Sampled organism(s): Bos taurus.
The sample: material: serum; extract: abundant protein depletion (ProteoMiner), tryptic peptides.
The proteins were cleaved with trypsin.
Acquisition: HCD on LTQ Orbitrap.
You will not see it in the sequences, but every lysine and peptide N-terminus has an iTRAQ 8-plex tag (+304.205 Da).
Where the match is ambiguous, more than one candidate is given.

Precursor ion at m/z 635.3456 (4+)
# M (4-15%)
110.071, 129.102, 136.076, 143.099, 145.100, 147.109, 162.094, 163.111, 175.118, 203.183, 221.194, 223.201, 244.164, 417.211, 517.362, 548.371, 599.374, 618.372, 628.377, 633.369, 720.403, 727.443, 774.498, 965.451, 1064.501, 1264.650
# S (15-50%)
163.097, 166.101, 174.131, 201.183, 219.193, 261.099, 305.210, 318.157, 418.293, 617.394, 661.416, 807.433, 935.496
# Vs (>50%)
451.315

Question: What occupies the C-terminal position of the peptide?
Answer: Arginine, written R.

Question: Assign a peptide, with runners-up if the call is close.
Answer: IVSGISEGQVETVQSSPITFR [99%]

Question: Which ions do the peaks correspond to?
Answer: {"175.118": "y1", "305.210": "whole tag", "418.293": "b1", "517.362": "b2", "633.369": "y5", "661.416": "b4", "720.403": "y6", "774.498": "b5", "807.433": "y7", "935.496": "y8", "1264.650": "y11"}

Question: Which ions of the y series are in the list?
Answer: y1, y5, y6, y7, y8 and y11.

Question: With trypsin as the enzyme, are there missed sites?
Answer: No.

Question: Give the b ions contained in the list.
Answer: b1, b2, b4 and b5.

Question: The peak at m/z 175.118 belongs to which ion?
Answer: The ion at m/z 175.118 is y1, corresponding to the last residue (R), charge 1+.